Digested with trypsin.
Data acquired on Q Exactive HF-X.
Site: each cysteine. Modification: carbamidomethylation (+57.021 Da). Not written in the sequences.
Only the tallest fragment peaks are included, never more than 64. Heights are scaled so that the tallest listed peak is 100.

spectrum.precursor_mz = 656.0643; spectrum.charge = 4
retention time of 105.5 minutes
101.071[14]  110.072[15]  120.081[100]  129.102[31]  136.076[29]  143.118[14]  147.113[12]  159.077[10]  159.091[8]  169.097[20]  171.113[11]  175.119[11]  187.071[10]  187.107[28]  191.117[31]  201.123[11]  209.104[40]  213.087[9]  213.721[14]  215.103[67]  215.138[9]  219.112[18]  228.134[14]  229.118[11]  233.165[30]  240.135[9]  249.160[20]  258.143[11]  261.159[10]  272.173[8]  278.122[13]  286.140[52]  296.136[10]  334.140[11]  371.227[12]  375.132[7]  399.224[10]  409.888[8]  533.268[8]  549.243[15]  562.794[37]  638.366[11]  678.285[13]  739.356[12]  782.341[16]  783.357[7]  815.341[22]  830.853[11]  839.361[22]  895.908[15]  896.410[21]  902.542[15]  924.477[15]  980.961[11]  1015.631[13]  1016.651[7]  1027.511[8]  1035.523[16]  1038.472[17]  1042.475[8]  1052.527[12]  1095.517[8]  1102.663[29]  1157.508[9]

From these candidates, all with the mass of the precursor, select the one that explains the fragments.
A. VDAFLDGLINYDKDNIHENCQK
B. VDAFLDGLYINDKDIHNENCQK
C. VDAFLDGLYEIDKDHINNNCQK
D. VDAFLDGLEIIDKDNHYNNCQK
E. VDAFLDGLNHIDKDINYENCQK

(A)

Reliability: 0.99
Peaks accounted for: 147.113 = y1 +K, 549.243 = y4 +NCQ, 678.285 = y5 +E, 815.341 = y6 +H, 1042.475 = y8 +NI, 1157.508 = y9 +D, 782.341 = y12++ +YDK, 839.361 = y13++ +N, 895.908 = y14++ +I, 980.961 = y16++ +GL, 1038.472 = y17++ +D, 215.103 = b2 +VD, 286.140 = b3 +A, 129.102 = y1-H2O, 830.853 = y13-NH3++, 187.107 = a2, 258.143 = a3, 143.118 = internal-GL-CO, 159.077 = internal-DA-CO, 171.113 = internal-GL, 187.071 = internal-DA, 191.117 = internal-AF-CO, 201.123 = internal-LD-CO, 219.112 = internal-AF, 228.134 = internal-IN, 229.118 = internal-LD, 233.165 = internal-FL-CO, 261.159 = internal-FL, 334.140 = internal-DAF, 399.224 = internal-LDGL, 101.071 = imm(Q), 110.072 = imm(H), 120.081 = imm(F), 136.076 = imm(Y), 896.410 = y14++ isotope